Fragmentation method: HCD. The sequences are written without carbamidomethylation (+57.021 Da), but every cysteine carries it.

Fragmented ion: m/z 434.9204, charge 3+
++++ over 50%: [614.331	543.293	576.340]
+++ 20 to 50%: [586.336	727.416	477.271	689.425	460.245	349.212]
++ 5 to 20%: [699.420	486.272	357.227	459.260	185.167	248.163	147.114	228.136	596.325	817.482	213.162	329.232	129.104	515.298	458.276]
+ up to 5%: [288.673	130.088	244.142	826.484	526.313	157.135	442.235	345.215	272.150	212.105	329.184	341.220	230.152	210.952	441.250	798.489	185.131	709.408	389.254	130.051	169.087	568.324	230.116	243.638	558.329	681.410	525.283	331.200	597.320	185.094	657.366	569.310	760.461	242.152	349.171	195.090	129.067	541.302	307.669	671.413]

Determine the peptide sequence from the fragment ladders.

For precursor m/z 434.9204 and charge 3+: neutral mass 1301.739 Da.

Here is the y series, read from the C-terminus and starting from water plus a proton (19.018):
y1 147.114: +128.096 = K
y2 248.163: +101.049 = T
y3 349.212: +101.049 = T
y4 477.271: +128.059 = Q
y5 576.340: +99.069 = V
y6 689.425: +113.085 = L/I
y7 760.461: +71.036 = A
y8 817.482: +57.021 = G
How far from the last y ion to MH+? 485.26 = a stretch that the mass alone does not identify

b series, N-terminal residue first, counted from a proton (1.007):
b2 244.142: +243.135 = possibly D + K, or R + S
b3 357.227: +113.085 = L/I
b4 486.272: +129.045 = E
b5 543.293: +57.021 = G
b6 614.331: +71.038 = A
b7 727.416: +113.085 = L/I
b8 826.484: +99.068 = V

So far the sequence reads [gap 243.135]LEGALVQTTK, with masses in place of the unread parts. Read L as L or I.

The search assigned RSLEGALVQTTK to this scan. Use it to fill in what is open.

RS weighs 243.133, for the gap of 243.135.
Whole peptide: calculated 1301.730 Da, measured 1301.739.

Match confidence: 99%
Fragment matches: {"y1": 147.114, "y2": 248.163, "y3": 349.212, "y4": 477.271, "y5": 576.340, "y5^2": 288.673, "y6": 689.425, "y6^2": 345.215, "y7": 760.461, "y8": 817.482, "b2": 244.142, "b3": 357.227, "b4": 486.272, "b4^2": 243.638, "b5": 543.293, "b5^2": 272.150, "b6": 614.331, "b6^2": 307.669, "b7": 727.416, "b8": 826.484, "y1-18": 129.104, "y1-17": 130.088, "y2-18": 230.152, "y3-18": 331.200, "y4-18": 459.260, "y4-17": 460.245, "y5-18": 558.329, "y6-18": 671.413, "b5-18": 525.283, "b6-18": 596.325, "b7-18": 709.408, "a3": 329.232, "a4": 458.276, "a5": 515.298, "a6": 586.336, "a7": 699.420, "a8": 798.489, "int. GA": 129.067, "int. AL-28": 157.135, "int. AL": 185.131, "int. LV-28": 185.167, "int. QT-18": 212.105, "int. LV": 213.162, "int. VQ": 228.136, "int. QT": 230.116, "int. GAL": 242.152, "int. VQT": 329.184, "int. LVQ": 341.220}